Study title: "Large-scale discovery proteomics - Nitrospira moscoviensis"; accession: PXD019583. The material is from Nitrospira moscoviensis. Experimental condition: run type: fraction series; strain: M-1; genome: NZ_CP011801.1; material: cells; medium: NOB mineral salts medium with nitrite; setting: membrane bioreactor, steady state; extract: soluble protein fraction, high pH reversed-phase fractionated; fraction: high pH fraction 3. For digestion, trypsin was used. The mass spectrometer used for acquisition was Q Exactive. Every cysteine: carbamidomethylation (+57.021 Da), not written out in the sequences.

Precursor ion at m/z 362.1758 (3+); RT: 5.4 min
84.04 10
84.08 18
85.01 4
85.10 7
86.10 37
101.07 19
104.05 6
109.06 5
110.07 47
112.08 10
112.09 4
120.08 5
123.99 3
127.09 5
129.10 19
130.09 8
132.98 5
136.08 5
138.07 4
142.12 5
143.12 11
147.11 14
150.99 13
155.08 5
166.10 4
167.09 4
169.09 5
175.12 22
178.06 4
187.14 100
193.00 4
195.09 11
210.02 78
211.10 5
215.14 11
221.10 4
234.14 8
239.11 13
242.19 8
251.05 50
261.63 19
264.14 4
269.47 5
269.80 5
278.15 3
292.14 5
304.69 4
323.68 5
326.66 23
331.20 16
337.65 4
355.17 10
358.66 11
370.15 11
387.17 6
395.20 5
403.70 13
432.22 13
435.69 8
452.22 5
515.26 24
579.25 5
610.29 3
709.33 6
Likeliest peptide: TLPGHM(+15.99)GAER (99%)
PTMs: oxidation on M6
Formula: C44H73N15O15S
Theoretical neutral mass: 1083.5131 Da
Matched intensity: 44%
Ions assigned: 187.14 = a2, 110.07 = imm(H), 86.10 = imm(L/I), 515.26 = y5-CH4SO, 326.66 = y6-CH4SO++, 175.12 = y1, 432.22 = y4, 403.70 = y8-CH4SO++, 358.66 = y6++, 215.14 = b2, 84.04 = imm(E-H2O), 355.17 = y7-CH4SO++, 435.69 = y8++, 104.05 = imm(M), 709.33 = y7-CH4SO, 387.17 = y7++, 579.25 = y5, 292.14 = internal PGH, 112.09 = imm(R-NH3)